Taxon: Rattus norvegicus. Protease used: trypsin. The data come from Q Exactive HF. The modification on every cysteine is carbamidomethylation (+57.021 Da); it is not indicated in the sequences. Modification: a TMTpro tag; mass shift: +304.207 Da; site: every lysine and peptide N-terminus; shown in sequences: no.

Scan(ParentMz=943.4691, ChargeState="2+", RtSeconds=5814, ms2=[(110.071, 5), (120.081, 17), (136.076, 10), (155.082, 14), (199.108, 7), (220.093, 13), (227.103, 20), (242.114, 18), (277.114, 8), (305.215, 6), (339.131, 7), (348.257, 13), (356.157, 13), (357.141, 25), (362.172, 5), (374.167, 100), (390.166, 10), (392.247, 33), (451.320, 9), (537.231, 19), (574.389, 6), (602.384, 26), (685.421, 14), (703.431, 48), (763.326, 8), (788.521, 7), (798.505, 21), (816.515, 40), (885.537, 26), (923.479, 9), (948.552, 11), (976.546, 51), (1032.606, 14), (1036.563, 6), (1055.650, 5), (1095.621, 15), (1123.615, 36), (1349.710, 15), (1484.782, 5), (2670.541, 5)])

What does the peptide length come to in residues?
The peptide is 14 residues long.

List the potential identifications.
* SPLTICFPEYPGSN, probability 99%

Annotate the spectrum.
y4 at 374.167, b6 at 976.546, b4 at 703.431, b5 at 816.515, b7 at 1123.615, b1 at 392.247, b3 at 602.384, y4-NH3 at 357.141, b5-H2O at 798.505, PE internal at 227.103, y5 at 537.231, PGS internal at 242.114, immonium F at 120.081, a7 at 1095.621, b9 at 1349.710, b4-H2O at 685.421, PG internal at 155.082, y4-H2O at 356.157, y2 at 220.093, a6 at 948.552, PEY internal at 390.166, immonium Y at 136.076, y3 at 277.114, y7 at 763.326, a5 at 788.521, PE-CO internal at 199.108, a3 at 574.389, intact tag at 305.215

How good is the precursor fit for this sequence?
Error in ppm: -0.8 (calculated m/z 943.4699).

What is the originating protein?
Guanine nucleotide-binding protein G(o) subunit alpha (Gnao1, P59215), residues 282 to 295; number of other genes with the same peptide: 1.

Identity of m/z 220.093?
The signal at m/z 220.093 is annotated y2: the last 2 residues (SN), charge 1+.